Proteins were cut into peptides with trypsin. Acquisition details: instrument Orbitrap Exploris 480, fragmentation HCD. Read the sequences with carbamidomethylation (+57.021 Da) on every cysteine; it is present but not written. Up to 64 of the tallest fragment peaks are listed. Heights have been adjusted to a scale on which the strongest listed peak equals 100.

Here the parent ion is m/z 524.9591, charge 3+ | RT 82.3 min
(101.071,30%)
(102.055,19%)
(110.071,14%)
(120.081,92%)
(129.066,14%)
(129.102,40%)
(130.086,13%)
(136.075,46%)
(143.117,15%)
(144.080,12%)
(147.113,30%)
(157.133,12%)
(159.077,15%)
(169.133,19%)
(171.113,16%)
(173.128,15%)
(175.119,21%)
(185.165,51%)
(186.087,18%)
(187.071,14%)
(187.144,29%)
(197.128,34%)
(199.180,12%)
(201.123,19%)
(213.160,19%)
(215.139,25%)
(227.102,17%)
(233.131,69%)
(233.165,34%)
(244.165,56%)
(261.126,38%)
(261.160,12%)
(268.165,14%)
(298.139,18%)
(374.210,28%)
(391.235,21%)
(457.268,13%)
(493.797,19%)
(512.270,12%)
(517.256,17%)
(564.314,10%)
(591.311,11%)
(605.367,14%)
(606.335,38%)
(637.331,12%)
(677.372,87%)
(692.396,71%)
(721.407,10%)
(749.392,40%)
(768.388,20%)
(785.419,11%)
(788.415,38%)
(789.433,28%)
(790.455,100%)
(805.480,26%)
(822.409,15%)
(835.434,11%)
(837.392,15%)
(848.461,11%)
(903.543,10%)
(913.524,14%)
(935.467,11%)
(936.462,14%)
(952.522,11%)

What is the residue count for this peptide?
The peptide has 15 residues.

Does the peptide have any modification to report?
The answer is no.

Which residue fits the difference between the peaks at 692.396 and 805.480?
Gap 113.084: leucine or isoleucine (L/I), residue mass 113.084.

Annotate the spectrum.
101.071 = Q immonium, 102.055 = E immonium, 120.081 = F immonium, 129.102 = y1-H2O+, 130.086 = y1-NH3+, 147.113 = y1+, 187.144 = a2+, 197.128 = b2-H2O+, 215.139 = b2+, 244.165 = y2+, 268.165 = b3-H2O+, 298.139 = internal APE, 374.210 = y3-NH3+, 391.235 = y3+, 512.270 = b5+, 605.367 = y5+, 692.396 = y6+, 768.388 = b8+, 805.480 = y7+

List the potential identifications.
1. LTAPEAGQISTIFPK | very high, 99%

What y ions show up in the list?
y1, y2, y3, y5, y6 and y7.

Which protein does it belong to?
HlyD family efflux transporter periplasmic adaptor subunit (DWZ95_03455, A0A415NEZ4, Bacteroides intestinalis), residues 208 to 222 (other genes whose proteins hold it: 4).